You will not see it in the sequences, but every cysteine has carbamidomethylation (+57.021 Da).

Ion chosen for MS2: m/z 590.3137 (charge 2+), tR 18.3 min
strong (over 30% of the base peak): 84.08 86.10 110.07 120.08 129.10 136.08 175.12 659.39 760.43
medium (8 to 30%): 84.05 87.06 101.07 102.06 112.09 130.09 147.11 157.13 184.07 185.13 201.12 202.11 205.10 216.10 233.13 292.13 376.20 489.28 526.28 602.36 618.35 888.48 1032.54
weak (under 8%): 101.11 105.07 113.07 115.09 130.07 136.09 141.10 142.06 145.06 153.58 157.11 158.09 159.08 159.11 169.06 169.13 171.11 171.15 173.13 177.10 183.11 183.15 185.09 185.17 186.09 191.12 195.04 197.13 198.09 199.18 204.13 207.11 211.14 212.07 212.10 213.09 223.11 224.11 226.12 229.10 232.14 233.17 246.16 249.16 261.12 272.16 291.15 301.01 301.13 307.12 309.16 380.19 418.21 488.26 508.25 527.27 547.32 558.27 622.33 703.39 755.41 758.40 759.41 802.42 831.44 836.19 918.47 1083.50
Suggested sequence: FGSQTGLLGSGR
Match probability: 99%
Error: +7.2 ppm; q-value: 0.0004; Source protein: PDZ domain-containing protein (NITMOv2_3593, A0A0K2GGA6); Location: 311-322; Neutral mass: 1178.613 Da; Order not shown by the fragments: G9-S10
Peaks accounted for:
84.05 immonium Q-NH3
86.10 immonium L/I
101.07 immonium Q
112.09 immonium R-NH3
120.08 immonium F
157.11 y(1)-H2O
158.09 y(1)-NH3
175.12 y(1)
177.10 a(2)
205.10 b(2)
232.14 y(2)
272.16 int(TGL)
292.13 b(3)
376.20 y(4)
488.26 y(10)++
489.28 y(5)
508.25 y(11)-NH3++
602.36 y(6)
659.39 y(7)
760.43 y(8)
888.48 y(9)
1032.54 y(11)

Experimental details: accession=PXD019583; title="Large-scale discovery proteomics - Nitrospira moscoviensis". Taxonomy: Nitrospira moscoviensis. Sample conditions: strain: M-1; genome: NZ_CP011801.1; material: cells; medium: NOB mineral salts medium with nitrite; setting: membrane bioreactor, steady state; extract: membrane protein fraction (DDM solubilised). The proteins underwent trypsin digestion. The mass spectrometer used for acquisition was Q Exactive.